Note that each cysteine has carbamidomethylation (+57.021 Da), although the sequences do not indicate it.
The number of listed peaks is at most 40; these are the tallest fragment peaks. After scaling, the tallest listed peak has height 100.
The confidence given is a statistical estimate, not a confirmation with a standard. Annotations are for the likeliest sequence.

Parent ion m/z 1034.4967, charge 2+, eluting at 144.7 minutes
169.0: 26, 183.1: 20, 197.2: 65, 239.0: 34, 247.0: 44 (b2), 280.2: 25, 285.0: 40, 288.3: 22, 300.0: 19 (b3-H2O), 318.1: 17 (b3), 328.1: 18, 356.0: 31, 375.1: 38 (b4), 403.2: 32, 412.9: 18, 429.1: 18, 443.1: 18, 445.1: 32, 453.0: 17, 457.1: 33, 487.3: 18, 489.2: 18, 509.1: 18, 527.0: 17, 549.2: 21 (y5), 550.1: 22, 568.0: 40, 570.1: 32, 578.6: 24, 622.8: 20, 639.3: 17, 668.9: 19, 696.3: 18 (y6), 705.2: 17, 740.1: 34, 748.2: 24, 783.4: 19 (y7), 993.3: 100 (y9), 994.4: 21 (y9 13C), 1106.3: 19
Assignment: DMAGMPVMELPLSFMEAAK
Reliability: 90%
Modifications: none
Precursor error: +11.6 ppm
Matched intensity: 27%
Backbone bonds with an ion: 7 of 18
Protein match: Uncharacterized protein ORF127 (ORF127, F1D1F0)
Position in protein: 259-277
Measured neutral mass: 2066.979 Da

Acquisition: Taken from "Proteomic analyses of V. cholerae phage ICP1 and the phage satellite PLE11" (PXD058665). The study covers Vibrio cholerae O1 biovar El Tor str. N16961 and Vibrio phage ICP1_2006_E. The digest was prepared with trypsin. For these measurements the instrument was Orbitrap Fusion Lumos and fragmentation was done by HCD. Fragment masses are of low resolution, good to about 0.5 m/z.